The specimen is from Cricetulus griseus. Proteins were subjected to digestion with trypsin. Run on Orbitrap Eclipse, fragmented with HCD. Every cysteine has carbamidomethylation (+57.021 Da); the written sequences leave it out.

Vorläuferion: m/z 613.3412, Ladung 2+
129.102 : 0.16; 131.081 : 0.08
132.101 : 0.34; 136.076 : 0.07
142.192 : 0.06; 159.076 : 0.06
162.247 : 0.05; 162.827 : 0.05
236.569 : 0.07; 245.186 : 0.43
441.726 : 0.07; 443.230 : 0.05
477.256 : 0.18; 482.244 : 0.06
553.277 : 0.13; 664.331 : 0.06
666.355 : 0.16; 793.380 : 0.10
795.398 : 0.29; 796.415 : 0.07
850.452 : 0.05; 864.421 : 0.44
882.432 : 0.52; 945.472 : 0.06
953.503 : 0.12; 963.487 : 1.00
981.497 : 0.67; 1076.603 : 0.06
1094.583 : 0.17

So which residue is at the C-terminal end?
Leucine or isoleucine [L/I].

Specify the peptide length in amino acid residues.
12 amino acid residues.

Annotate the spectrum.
{"132.101": "y1 +L", "245.186": "y2 +I", "159.076": "b2 +SA", "553.277": "b6", "666.355": "b7 +L", "795.398": "b8 +E", "882.432": "b9 +S", "981.497": "b10 +V", "1094.583": "b11 +I", "864.421": "b9-H2O", "963.487": "b10-H2O", "482.244": "b10-H2O 2+", "131.081": "a2", "953.503": "a10"}

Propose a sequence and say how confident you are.
SALSGHLESVIL
Confidence: 99%

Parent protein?
Annexin (Anxa2, A0A8C2QG32), residues 89 to 100 (not unique: other genes encoding it, 1).

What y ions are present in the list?
y1 and y2.

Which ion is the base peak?
The ion at m/z 963.487 is b10-H2O, corresponding to the first 10 residues (SALSGHLESV), charge 1+ after loss of water.